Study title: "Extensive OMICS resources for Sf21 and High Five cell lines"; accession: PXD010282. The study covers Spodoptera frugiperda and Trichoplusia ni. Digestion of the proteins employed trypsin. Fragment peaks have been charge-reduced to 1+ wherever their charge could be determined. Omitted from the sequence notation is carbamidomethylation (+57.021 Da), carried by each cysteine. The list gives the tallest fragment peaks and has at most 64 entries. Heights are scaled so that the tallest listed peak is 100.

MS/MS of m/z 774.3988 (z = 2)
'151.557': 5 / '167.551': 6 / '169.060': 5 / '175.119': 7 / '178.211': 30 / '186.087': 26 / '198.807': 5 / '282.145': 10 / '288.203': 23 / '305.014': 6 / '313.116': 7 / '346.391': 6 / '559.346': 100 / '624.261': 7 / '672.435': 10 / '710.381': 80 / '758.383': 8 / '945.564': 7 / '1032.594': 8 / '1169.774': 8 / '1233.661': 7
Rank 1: ANESNSSSVIPTTIK, 90%
Modifications: none
Formula: C64H110N18O26
Error: -0.5 ppm
Matched intensity: 44%
Bond coverage: 6 of 14
From protein: Transmembrane and ubiquitin-like domain-containing protein 1 (LOC113505786, A0A7E5WVT7)
Neutral mass: 1546.783 Da
Order not fixed by the main ion series: A1-N2, S4-N5, S7-V9, P11-K15
Interpreted peaks: 169.060 [b2-NH3], 186.087 [b2], 559.346 [y5], 672.435 [y6], 945.564 [y9], 1032.594 [y10], 1233.661 [y12]